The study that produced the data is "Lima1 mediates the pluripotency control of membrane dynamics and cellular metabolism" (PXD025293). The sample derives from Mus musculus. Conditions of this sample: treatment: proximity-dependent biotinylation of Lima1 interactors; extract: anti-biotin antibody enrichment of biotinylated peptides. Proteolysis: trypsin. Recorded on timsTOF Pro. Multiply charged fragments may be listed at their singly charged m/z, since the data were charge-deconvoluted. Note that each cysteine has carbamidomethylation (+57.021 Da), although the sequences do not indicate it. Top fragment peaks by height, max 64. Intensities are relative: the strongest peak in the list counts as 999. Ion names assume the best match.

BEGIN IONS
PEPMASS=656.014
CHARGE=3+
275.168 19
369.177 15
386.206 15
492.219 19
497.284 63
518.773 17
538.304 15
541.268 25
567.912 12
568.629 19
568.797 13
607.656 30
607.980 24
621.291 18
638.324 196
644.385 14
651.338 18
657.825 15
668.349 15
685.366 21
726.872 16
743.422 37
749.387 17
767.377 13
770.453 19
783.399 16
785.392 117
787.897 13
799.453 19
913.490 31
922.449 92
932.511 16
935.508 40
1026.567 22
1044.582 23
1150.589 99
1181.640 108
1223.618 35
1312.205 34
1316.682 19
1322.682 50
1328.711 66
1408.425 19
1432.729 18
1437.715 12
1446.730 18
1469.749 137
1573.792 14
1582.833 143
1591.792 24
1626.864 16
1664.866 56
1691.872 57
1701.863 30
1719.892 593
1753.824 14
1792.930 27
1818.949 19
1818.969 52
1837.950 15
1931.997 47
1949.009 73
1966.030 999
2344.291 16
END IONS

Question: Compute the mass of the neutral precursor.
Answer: 1965.020 Da, which is the difference m/z − 1.00728 multiplied by 3.

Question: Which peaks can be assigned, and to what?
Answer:
275.168,y(2)
541.268,y(4)
638.324,y(5)
785.392,y(6)
922.449,y(7)
568.797,y(9)++
1223.618,y(10)
1322.682,y(11)
1469.749,y(12)
1582.833,y(13)
1719.892,y(14)
1818.969,y(15)
497.284,b(4)
743.422,b(6)
1044.582,b(9)
1181.640,b(10)
1328.711,b(11)
1691.872,b(14)
386.206,y(3)-H2O
621.291,y(5)-NH3
767.377,y(6)-H2O
726.872,y(12)-NH3++
783.399,y(13)-NH3++
1701.863,y(14)-H2O
913.490,b(8)-H2O
1026.567,b(9)-H2O
1966.030,precursor
492.219,internal PHEQ

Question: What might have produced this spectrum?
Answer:
1) FVHLFVSTLHFPHEQK	secure, 99%

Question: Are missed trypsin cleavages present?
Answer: There are none.